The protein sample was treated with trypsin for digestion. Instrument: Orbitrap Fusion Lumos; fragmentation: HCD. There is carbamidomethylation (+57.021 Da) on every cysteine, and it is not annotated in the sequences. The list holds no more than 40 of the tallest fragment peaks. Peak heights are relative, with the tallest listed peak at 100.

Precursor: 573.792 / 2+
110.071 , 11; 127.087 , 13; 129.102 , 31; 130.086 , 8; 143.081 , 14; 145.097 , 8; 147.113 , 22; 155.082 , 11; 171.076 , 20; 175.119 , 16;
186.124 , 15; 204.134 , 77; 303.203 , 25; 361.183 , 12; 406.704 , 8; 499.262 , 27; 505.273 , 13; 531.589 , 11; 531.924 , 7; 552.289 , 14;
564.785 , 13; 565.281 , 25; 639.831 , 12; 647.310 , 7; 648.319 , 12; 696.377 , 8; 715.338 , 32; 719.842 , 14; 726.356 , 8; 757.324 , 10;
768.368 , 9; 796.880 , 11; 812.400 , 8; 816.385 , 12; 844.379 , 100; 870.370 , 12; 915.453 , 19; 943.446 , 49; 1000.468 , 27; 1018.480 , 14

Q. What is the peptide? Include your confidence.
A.
- RNIDSEEVGK - confident, 99%

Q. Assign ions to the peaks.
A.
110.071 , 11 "?"; 127.087 , 13 "?"; 129.102 , 31 "y1-H2O"; 130.086 , 8 "y1-NH3"; 143.081 , 14 "?"; 145.097 , 8 "?"; 147.113 , 22 "y1"; 155.082 , 11 "?"; 171.076 , 20 "?"; 175.119 , 16 "?";
186.124 , 15 "y2-H2O"; 204.134 , 77 "y2"; 303.203 , 25 "y3"; 361.183 , 12 "?"; 406.704 , 8 "?"; 499.262 , 27 "b4"; 505.273 , 13 "?"; 531.589 , 11 "?"; 531.924 , 7 "?"; 552.289 , 14 "?";
564.785 , 13 "parent-H2O++"; 565.281 , 25 "parent-NH3++"; 639.831 , 12 "?"; 647.310 , 7 "?"; 648.319 , 12 "y6"; 696.377 , 8 "?"; 715.338 , 32 "b6"; 719.842 , 14 "?"; 726.356 , 8 "?"; 757.324 , 10 "?";
768.368 , 9 "?"; 796.880 , 11 "?"; 812.400 , 8 "?"; 816.385 , 12 "a7"; 844.379 , 100 "b7"; 870.370 , 12 "?"; 915.453 , 19 "a8"; 943.446 , 49 "b8"; 1000.468 , 27 "b9"; 1018.480 , 14 "?"

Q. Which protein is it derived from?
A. Collagen alpha-3(VI) chain (COL6A3, P12111), residues 1779 to 1788.

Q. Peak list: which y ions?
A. y1, y2, y3 and y6.

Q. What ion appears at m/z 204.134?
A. mz=204.134; ion=y2; description=the last 2 residues (GK), charge 1+